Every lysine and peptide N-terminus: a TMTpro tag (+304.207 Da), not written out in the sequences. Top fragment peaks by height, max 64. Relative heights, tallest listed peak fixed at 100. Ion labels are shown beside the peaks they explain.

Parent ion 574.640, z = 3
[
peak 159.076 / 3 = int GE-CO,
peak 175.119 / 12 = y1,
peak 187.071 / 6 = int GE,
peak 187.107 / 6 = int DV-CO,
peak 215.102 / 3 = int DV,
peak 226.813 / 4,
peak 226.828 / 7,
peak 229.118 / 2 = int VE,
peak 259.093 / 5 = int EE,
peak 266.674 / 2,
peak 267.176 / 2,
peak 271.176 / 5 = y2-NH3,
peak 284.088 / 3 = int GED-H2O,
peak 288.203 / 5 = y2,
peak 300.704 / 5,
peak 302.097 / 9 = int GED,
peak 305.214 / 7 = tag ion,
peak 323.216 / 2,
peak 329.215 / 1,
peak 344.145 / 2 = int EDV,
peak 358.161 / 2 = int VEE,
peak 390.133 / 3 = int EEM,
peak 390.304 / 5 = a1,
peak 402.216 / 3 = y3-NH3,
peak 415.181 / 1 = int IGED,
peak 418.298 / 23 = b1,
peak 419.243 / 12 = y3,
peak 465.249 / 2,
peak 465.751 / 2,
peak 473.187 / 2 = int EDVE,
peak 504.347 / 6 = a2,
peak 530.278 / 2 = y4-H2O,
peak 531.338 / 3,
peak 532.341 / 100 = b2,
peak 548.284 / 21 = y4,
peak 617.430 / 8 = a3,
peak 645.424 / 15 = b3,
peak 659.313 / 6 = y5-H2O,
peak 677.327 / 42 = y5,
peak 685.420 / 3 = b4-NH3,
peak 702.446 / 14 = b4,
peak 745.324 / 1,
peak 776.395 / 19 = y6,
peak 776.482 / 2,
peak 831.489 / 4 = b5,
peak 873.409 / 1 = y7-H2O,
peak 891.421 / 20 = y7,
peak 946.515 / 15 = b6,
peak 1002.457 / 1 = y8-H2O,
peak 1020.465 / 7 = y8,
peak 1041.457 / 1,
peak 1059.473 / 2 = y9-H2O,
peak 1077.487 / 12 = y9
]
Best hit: LNIGEDVEEMLR [0.99]
Formula: C67[13C]7H125N17[15N]2O25S | Calculated mass: 1720.8990 Da | Explained intensity: 93% | Backbone bonds with an ion: 11 of 11 | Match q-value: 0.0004 | Measured neutral mass: 1720.898 Da

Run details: Digestion enzyme: trypsin. The instrument was Orbitrap Fusion Lumos.